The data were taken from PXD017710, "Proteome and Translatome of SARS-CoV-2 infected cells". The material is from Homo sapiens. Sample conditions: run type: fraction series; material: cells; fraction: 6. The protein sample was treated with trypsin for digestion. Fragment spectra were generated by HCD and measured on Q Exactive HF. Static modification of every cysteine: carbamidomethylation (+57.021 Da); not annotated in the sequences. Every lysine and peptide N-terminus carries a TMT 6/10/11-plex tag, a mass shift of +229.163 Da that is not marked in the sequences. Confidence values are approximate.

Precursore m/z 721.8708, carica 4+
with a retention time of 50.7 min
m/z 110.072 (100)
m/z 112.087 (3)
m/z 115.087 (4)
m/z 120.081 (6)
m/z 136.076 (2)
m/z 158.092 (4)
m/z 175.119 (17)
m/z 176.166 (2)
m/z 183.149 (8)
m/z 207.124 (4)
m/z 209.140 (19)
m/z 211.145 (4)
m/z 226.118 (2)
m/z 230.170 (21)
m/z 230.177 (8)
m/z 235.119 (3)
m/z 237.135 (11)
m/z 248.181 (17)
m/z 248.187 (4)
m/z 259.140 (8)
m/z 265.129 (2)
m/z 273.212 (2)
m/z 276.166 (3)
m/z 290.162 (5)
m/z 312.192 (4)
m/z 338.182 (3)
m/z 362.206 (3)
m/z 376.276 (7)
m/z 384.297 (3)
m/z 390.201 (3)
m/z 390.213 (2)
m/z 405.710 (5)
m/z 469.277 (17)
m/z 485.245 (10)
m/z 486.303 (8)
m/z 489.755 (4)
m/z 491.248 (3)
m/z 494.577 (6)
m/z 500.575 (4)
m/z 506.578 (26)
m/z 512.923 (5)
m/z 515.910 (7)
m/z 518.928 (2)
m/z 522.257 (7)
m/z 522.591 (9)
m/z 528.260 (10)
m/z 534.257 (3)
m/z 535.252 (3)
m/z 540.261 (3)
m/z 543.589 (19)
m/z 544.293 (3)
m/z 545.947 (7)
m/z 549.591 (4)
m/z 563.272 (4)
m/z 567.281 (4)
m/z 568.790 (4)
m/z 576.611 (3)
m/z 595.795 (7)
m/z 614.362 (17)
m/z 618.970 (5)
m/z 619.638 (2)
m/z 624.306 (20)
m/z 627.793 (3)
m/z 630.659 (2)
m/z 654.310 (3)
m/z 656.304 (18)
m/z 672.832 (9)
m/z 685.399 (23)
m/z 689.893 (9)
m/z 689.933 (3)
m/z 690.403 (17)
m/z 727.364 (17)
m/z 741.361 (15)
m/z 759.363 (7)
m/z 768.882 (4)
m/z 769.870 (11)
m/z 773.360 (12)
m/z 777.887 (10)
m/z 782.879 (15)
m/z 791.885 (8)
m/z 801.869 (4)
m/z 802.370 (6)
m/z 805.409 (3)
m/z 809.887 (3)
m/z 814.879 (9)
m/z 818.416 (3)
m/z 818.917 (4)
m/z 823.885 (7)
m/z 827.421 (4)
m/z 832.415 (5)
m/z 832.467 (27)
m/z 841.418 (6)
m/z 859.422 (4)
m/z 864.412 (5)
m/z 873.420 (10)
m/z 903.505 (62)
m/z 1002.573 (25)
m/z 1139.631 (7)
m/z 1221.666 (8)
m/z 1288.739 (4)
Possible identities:
- CTYRPAM(+15.99)EGPHTVHVAFAGAPITR, confident, 99%
Mods: oxidation on M7 | Chemical formula: C124[13C]4H199N36[15N]O35S2 | Calculated mass: 2883.4475 Da | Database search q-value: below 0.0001 | Taxon: Homo sapiens | Measured neutral mass: 2883.454 Da | Order taken from the database: P5-A6, P10-H11, G19-A20, P21-I22
Interpreted peaks:
110.072: H immonium
112.087: R-17 immonium
120.081: F immonium
136.076: Y immonium
158.092: y1-17
175.119: y1
183.149: int PI-28
207.124: int PH-28
209.140: int VH-28
211.145: int PI
226.118: int GAP
230.170: cleaved tag
235.119: int PH
237.135: int VH
259.140: y2-17
276.166: y2
312.192: int PIT
338.182: int HTV
362.206: a1
390.201: b1
405.710: b4^2+
469.277: y4-17
486.303: y4
489.755: b6^2+
491.248: b2
515.910: b11^3+
544.293: y16^3+
549.591: b12^3+
563.272: b7^2+
614.362: y6
627.793: b8^2+
654.310: b3
656.304: b9^2+
685.399: y7
773.360: b11^2+
814.879: b12-18^2+
823.885: b12^2+
832.467: y8
864.412: b13-18^2+
873.420: b13^2+
903.505: y9
1002.573: y10
1139.631: y11
1221.666: y12-17